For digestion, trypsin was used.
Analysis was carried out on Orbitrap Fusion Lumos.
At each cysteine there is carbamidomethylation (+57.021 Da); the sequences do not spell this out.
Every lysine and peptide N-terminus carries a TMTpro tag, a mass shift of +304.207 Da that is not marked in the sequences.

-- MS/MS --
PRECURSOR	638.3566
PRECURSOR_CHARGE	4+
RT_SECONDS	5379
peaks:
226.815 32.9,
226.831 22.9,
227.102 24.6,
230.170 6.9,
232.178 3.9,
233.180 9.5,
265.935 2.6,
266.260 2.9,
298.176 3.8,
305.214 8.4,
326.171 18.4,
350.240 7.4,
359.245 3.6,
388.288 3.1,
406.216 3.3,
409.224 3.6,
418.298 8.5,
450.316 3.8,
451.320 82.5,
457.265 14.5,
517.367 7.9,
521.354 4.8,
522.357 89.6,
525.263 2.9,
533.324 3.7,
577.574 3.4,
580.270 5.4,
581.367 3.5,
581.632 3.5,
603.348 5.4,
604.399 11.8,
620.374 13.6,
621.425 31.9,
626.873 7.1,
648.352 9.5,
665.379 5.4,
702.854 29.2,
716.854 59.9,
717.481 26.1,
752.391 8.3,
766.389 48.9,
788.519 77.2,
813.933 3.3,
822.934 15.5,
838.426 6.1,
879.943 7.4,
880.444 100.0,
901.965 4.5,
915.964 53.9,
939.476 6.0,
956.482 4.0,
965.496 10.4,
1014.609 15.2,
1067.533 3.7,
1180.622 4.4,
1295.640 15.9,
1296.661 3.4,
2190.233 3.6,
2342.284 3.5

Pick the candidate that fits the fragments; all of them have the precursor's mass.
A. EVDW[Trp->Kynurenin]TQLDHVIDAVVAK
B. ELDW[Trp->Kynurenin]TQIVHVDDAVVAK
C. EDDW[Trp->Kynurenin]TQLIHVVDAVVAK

Answer: A, EVDW[Trp->Kynurenin]TQLDHVIDAVVAK.

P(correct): 90%
Interpreted peaks: b12++ 880.44, y2 522.36, y1 451.32, b9++ 716.85, b13++ 915.96, b10++ 766.39, y3 621.43, b8 1295.64, b11++ 822.93, y3-NH3 604.40, b14++ 965.50, b3 648.35, tag ion 305.21, b4 838.43, b5 939.48, b7 1180.62, b6 1067.53, b2 533.32, b11-H2O++ 813.93